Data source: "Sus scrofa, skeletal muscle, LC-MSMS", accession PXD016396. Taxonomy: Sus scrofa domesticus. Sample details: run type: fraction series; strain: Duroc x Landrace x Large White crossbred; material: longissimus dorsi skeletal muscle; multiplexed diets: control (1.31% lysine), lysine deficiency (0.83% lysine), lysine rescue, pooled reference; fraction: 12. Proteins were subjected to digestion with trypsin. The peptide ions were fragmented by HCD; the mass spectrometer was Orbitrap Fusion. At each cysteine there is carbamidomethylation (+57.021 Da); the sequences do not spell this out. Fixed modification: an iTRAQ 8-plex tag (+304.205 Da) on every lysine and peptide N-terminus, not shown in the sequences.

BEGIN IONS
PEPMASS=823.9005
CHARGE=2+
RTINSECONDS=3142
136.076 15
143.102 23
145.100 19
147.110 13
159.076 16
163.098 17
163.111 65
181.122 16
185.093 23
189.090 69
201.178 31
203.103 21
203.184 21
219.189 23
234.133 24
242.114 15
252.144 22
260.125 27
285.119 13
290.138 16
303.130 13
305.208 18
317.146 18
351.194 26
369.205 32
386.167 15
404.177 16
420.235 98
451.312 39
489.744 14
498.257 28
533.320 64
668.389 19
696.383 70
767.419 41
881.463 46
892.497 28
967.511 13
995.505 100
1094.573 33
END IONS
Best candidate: DLYANNVMSGGTT
How sure: very strong
Formula: C62[13C]7H111N18[15N]O25S
Error: -3.6 ppm
Matched intensity: 50%
Observed mass: 1645.786 Da
Peptide ends: one end was not made by the enzyme
Peak identities:
- 420.235: b(1)
- 533.320: b(2)
- 696.383: b(3)
- 767.419: b(4)
- 881.463: b(5)
- 995.505: b(6)
- 1094.573: b(7)
- 203.103: y(2)-H2O
- 260.125: y(3)-H2O
- 317.146: y(4)-H2O
- 404.177: y(5)-H2O
- 668.389: a(3)
- 967.511: a(6)
- 159.076: internal-GT
- 303.130: internal-SGGT
- 136.076: immonium Y